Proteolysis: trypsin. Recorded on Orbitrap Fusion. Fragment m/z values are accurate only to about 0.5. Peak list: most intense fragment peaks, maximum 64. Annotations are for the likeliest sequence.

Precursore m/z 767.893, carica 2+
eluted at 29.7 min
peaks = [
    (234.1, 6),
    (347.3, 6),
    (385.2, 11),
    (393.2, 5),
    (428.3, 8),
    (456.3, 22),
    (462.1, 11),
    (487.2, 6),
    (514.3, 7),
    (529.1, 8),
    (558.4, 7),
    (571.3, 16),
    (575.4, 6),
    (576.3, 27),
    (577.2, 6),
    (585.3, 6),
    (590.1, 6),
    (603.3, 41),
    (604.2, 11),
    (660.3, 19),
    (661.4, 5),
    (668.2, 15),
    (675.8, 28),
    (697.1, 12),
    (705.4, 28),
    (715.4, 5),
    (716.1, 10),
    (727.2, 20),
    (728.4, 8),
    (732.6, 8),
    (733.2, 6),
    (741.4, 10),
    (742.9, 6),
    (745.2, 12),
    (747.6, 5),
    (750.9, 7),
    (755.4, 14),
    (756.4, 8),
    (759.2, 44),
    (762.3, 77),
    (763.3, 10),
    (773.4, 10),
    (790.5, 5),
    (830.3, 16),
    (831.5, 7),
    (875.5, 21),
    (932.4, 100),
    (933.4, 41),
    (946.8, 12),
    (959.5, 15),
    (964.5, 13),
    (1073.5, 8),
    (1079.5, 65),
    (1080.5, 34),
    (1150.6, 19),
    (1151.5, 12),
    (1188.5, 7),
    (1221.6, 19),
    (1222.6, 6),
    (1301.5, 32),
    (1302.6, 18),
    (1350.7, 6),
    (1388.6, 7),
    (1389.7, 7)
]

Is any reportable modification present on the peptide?
Nope.

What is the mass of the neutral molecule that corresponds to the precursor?
With 1.00728 as the proton mass, (m/z − 1.00728) × 2 = 1533.771 Da.

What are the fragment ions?
234.1 (y2+), 347.3 (y3+), 576.3 (y5+), 705.4 (y6+), 762.3 (y7+), 875.5 (y8+), 932.4 (y9+), 1079.5 (y10+), 1150.6 (y11+), 1221.6 (y12+), 1350.7 (y13+), 675.8 (y13++), 385.2 (b4+), 456.3 (b5+), 603.3 (b6+), 660.3 (b7+), 773.4 (b8+), 830.3 (b9+), 959.5 (b10+), 1073.5 (b11+), 1188.5 (b12+), 1301.5 (b13+), 1388.6 (b14+), 558.4 (y5-H2O+), 745.2 (y7-NH3+), 585.3 (b6-H2O+), 755.4 (b8-H2O+), 428.3 (a5+), 575.4 (a6+), 759.2 (precursor-H2O++), 577.2 (y5+ M+1), 604.2 (b6+ M+1), 661.4 (b7+ M+1), 756.4 (b8-H2O+ M+1), 763.3 (y7+ M+1), 831.5 (b9+ M+1), 933.4 (y9+ M+1), 1080.5 (y10+ M+1), 1151.5 (y11+ M+1), 1222.6 (y12+ M+1), 1302.6 (b13+ M+1), 1389.7 (b14+ M+1)

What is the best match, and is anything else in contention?
LAEAAFGIGENDISK (confident, 99%)